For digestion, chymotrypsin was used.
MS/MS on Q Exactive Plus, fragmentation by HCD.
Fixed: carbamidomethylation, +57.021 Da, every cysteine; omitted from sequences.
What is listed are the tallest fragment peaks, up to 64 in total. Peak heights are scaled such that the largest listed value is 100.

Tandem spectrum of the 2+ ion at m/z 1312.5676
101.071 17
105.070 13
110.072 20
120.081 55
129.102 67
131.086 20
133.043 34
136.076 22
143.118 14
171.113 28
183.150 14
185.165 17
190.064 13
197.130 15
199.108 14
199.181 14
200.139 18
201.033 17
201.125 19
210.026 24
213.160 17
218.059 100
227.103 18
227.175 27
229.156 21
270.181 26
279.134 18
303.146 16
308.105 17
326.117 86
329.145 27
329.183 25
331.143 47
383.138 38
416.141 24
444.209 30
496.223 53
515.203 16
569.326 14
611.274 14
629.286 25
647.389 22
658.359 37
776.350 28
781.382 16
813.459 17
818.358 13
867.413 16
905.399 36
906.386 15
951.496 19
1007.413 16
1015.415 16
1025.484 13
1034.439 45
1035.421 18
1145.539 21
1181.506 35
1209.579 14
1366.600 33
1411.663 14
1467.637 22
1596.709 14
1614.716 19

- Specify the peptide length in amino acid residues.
  23 residues.

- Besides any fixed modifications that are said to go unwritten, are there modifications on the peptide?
  Yes, it bears deamidation on N4.

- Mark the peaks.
  326.117 → y2 +CF
383.138 → y3 +G
496.223 → y4 +I
200.139 → b2 +KA
329.183 → b3 +E
444.209 → b4 +N[Deamidated]
629.286 → b6 +GQ
776.350 → b7 +F
905.399 → b8 +E
1034.439 → b9 +E
1181.506 → b10 +F
1366.600 → b12 +GQ
1467.637 → b13 +T
1614.716 → b14 +F
1015.415 → b18²⁺
308.105 → y2-H2O
611.274 → b6-H2O
1596.709 → b14-H2O
270.181 → int(VIG)
329.145 → int(NDV)
331.143 → int(IGC)
416.141 → int(GEND)
101.071 → imm. Q
120.081 → imm. F
133.043 → imm. C(cam)

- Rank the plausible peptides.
  KAEN[Deamidated]GQFEEFGQTFGENDVIGCF (high, 95%)

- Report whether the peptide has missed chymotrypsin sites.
  3 altogether: after F7, F10 and F14.